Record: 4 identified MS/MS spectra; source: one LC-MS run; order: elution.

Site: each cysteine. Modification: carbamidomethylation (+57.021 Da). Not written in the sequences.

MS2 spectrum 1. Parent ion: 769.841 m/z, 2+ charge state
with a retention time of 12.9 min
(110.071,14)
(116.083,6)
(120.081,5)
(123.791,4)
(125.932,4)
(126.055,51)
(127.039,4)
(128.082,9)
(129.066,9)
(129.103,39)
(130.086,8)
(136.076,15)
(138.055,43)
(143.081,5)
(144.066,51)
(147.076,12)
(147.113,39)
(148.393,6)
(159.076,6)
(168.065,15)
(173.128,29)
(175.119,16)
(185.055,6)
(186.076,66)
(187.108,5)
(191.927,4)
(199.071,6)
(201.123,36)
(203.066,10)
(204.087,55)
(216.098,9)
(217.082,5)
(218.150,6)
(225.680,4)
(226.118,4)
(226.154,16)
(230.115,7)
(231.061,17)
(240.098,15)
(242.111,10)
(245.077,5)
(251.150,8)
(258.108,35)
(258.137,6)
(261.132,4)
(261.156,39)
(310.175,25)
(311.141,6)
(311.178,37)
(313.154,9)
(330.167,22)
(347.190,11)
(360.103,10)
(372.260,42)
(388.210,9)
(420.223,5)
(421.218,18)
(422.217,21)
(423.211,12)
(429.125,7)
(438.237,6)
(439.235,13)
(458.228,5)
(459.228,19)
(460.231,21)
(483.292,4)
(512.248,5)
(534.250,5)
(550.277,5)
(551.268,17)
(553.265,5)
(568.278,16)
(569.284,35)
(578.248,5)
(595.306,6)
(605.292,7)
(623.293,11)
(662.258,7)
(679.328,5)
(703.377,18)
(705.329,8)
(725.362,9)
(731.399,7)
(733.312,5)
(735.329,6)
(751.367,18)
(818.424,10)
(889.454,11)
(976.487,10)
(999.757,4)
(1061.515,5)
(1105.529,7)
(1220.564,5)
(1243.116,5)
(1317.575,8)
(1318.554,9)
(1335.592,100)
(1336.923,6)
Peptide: DDESASTEEPKK with O-linked sugar of composition HexNAc1 (+203.079 Da) (unlocalised)
Conf.: 90%
Precursor neutral mass: 1537.667 Da
What each peak is: {"129.103": "y1-H2O", "130.086": "y1-NH3", "138.055": "HexNAc fragment", "144.066": "HexNAc fragment", "147.113": "y1", "168.065": "HexNAc-2H2O", "186.076": "HexNAc-H2O", "203.066": "a2", "204.087": "HexNAc", "231.061": "b2", "360.103": "b3", "372.260": "y3", "429.125": "b4-H2O", "483.292": "y4-H2O", "553.265": "y10^2", "731.399": "y6", "818.424": "y7", "889.454": "y8", "976.487": "y9", "1105.529": "y10", "1220.564": "y11", "1335.592": "Y0"}

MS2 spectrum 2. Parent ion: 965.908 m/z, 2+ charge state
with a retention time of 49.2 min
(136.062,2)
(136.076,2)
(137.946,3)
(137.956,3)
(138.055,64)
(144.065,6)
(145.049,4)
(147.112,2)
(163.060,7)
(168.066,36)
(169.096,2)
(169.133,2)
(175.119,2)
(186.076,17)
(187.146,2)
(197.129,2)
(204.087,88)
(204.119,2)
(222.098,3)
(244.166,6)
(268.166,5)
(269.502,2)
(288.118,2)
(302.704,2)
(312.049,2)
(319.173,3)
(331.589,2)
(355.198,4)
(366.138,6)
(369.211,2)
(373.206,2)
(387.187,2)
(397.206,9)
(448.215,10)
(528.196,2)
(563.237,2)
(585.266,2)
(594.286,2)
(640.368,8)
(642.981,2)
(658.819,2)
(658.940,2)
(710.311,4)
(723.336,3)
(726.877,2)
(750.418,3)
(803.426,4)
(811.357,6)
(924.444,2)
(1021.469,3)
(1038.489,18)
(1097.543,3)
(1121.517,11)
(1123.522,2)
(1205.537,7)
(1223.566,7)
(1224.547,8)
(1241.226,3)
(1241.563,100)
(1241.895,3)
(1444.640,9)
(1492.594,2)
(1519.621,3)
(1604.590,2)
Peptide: N[Glycan:HexNAc2Hex3]LTFDESGR
Conf.: 90%
Modifications: an N-glycan of composition HexNAc2Hex3 on N1
Molecular formula: C77H123N15O42
Theoretical neutral mass: 1929.7950 Da
Protein match: Ig-like and fibronectin type-III domain-containing protein 2 (igdb-2, O18023)
Location: 143-151
Precursor neutral mass: 1929.801 Da
What each peak is: {"138.055": "HexNAc fragment", "144.065": "HexNAc fragment", "168.066": "HexNAc-2H2O", "175.119": "y1", "186.076": "HexNAc-H2O", "204.087": "HexNAc", "319.173": "y3", "366.138": "HexHexNAc", "448.215": "y4", "528.196": "Hex2HexNAc", "563.237": "y5", "710.311": "y6", "811.357": "y7", "924.444": "y8", "1038.489": "Y0", "1241.563": "Y1", "1444.640": "Y2"}

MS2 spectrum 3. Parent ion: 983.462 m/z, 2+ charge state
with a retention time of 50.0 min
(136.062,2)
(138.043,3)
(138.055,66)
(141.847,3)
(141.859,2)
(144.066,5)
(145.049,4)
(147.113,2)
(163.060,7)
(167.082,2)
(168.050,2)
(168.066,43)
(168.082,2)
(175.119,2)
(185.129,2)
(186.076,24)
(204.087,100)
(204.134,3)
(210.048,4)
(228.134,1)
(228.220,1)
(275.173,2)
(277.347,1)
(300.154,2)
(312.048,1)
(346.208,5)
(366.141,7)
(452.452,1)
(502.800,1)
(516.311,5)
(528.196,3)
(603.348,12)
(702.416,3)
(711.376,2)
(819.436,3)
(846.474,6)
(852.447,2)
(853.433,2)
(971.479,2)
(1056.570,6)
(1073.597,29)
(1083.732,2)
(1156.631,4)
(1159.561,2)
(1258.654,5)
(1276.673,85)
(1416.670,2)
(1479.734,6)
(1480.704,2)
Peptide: LN[Glycan:HexNAc2Hex3]GSVSGLAAGK
Conf.: 90%
Modifications: an N-glycan of composition HexNAc2Hex3 on N2
Molecular formula: C79H136N16O41
Theoretical neutral mass: 1964.9049 Da
Protein match: Extracellular superoxide dismutase [Cu-Zn] (sod-4, P34461)
Location: 55-66
Precursor neutral mass: 1964.909 Da
What each peak is: {"138.055": "HexNAc fragment", "144.066": "HexNAc fragment", "147.113": "y1", "168.066": "HexNAc-2H2O", "185.129": "int LA", "186.076": "HexNAc-H2O", "204.087": "HexNAc", "204.134": "y2", "228.134": "b2", "275.173": "y3", "346.208": "y4", "366.141": "HexHexNAc", "516.311": "y6", "528.196": "Hex2HexNAc", "603.348": "y7", "702.416": "y8", "711.376": "b8-NH3", "846.474": "y10", "852.447": "b10-H2O", "853.433": "b10-NH3", "1073.597": "Y0", "1276.673": "Y1", "1479.734": "Y2"}

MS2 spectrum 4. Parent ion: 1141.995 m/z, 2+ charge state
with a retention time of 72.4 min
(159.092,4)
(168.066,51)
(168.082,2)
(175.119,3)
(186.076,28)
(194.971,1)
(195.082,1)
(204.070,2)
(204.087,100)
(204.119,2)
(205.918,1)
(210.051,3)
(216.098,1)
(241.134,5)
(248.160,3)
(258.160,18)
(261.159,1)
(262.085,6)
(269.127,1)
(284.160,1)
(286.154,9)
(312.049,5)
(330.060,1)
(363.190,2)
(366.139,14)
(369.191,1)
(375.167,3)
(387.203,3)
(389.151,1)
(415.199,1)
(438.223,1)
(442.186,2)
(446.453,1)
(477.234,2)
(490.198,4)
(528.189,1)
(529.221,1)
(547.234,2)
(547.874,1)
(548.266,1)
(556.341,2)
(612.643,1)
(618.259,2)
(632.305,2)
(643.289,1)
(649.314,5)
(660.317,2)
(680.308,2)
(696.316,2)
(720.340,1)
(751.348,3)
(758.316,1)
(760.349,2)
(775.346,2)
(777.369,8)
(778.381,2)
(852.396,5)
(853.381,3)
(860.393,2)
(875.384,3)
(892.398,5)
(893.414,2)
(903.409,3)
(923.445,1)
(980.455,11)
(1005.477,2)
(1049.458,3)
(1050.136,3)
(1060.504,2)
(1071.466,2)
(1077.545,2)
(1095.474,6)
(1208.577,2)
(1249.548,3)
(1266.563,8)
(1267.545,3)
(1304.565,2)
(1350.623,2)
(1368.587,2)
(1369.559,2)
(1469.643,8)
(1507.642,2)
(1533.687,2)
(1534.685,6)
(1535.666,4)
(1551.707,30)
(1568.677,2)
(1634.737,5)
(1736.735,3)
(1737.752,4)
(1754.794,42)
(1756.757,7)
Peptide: WVTCIDGATAN[Glycan:HexNAc2Hex2]DTK selected as M+1
Conf.: 90%
Modifications: an N-glycan of composition HexNAc2Hex2 on N11
Molecular formula: C93H148N20O44S
Theoretical neutral mass: 2280.9679 Da
Protein match: Uncharacterized protein Y92H12BR.3 (Y92H12BR.3, Q9BPN8)
Location: 168-181
Precursor neutral mass: 2281.975 Da (M+1 peak)
What each peak is: {"159.092": "immonium W", "168.066": "HexNAc-2H2O", "186.076": "HexNAc-H2O", "204.087": "HexNAc", "248.160": "y2", "258.160": "a2", "262.085": "int TC", "286.154": "b2", "363.190": "y3", "366.139": "HexHexNAc", "369.191": "b3-H2O", "375.167": "int TCI", "387.203": "b3", "389.151": "int CID", "477.234": "y4", "490.198": "int TCID", "528.189": "Hex2HexNAc", "529.221": "b4-H2O", "547.234": "b4", "548.266": "y5", "649.314": "y6", "660.317": "b5", "720.340": "y7", "760.349": "y8-NH3", "775.346": "b6", "777.369": "y8", "875.384": "y9-NH3", "892.398": "y9", "903.409": "b8", "1005.477": "y10", "1249.548": "y12-NH3", "1266.563": "y12", "1304.565": "b12", "1551.707": "Y0", "1754.794": "Y1"}

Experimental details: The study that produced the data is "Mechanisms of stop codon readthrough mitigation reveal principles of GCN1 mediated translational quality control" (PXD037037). Species listed for the study: Caenorhabditis elegans and Homo sapiens. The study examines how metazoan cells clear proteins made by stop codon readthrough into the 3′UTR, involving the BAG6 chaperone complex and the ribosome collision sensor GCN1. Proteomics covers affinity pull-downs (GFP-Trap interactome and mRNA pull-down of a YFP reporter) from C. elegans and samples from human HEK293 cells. Proteins were digested with trypsin. MS instrument: Q Exactive HF | fragmentation: HCD.